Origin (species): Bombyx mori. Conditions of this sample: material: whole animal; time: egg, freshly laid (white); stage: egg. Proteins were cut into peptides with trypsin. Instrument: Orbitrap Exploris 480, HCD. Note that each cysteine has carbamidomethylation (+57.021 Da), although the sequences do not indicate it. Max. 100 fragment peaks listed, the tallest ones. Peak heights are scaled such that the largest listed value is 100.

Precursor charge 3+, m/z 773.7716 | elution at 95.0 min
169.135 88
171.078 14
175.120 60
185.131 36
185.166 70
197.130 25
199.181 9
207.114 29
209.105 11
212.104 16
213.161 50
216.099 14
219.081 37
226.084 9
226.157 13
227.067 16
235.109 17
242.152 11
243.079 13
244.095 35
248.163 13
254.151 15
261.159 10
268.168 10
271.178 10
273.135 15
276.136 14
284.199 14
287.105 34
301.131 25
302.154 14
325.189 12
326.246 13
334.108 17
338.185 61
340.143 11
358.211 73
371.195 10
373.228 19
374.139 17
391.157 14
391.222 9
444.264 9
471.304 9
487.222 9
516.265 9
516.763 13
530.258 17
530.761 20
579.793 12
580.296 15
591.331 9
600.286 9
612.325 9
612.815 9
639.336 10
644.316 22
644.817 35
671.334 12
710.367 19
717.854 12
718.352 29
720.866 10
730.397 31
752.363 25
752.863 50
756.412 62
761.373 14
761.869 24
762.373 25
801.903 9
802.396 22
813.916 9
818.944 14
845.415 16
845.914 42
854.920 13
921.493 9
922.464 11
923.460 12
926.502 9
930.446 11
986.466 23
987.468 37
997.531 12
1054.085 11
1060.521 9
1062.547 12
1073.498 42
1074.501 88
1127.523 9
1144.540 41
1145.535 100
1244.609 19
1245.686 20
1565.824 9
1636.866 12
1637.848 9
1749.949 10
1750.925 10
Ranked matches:
1. VILAATDGLYHLRPDNVIPNK - 90%
PTMs: none; Calculated monoisotopic mass: 2318.2747 Da; Precursor mass error: +7.9 ppm; Matched intensity: 13%; Backbone bonds with an ion: 8 of 20; From protein: Ommochrome-binding protein (A0A8R1WIS7); Protein positions: 220-240; Neutral mass: 2318.293 Da; Order not fixed by the main ion series: V1-I2, D7-N16, N20-K21
Assigned peaks: y2 (261.159), y3 (358.211), y4 (471.304), y15 (1750.925), y16^2 (926.502), y18^2 (997.531), y19^2 (1054.085), b2 (213.161), b3 (326.246), b16 (1749.949), y7-H2O^2 (391.222), a2 (185.166)
Likely also present: FGPVASGSLEFDYR/2 at m/z 772.88, with y1 (175.120), b3 (302.154), y2 (338.185), y4 (600.286), y8 (986.466), y9 (1073.498), y10 (1144.540)